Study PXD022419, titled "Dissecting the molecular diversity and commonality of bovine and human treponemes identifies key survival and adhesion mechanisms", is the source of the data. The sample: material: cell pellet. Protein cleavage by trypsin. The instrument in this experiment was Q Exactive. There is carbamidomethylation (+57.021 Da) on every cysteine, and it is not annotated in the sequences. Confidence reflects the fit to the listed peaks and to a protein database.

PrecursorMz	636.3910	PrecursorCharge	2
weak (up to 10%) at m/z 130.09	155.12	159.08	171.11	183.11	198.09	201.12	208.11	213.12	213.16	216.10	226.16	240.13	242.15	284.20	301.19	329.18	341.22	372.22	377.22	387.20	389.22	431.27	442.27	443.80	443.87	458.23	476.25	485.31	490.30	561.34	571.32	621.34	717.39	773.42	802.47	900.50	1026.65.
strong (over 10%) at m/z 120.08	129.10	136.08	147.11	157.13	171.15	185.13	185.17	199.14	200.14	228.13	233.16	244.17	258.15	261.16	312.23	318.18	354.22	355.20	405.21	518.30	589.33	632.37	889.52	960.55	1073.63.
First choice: VVIASGLFLQPK, 99%
Mods: none
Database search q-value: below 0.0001
Order not shown by the fragments: G6-L7
Annotation: [(120.08, "Imm-F"), (129.10, "y1-H2O"), (130.09, "y1-NH3"), (147.11, "y1"), (157.13, "int. IA-CO"), (159.08, "int. AS"), (171.11, "int. GL"), (171.15, "a2"), (185.13, "int. IA"), (185.17, "int. VI-CO"), (198.09, "int. ASG-H2O"), (199.14, "b2"), (213.16, "int. VI"), (216.10, "int. ASG"), (226.16, "y2-H2O"), (233.16, "int. LF-CO"), (240.13, "int. SGL-H2O"), (242.15, "int. LQ"), (244.17, "y2"), (258.15, "int. SGL"), (261.16, "int. LF"), (284.20, "int. VIA"), (312.23, "b3"), (318.18, "int. GLF"), (329.18, "int. IASG"), (354.22, "y3-H2O"), (355.20, "y3-NH3"), (372.22, "y3"), (389.22, "int. FLQ"), (405.21, "int. SGLF"), (485.31, "y4"), (632.37, "y5"), (802.47, "y7"), (889.52, "y8"), (960.55, "y9"), (1073.63, "y10")]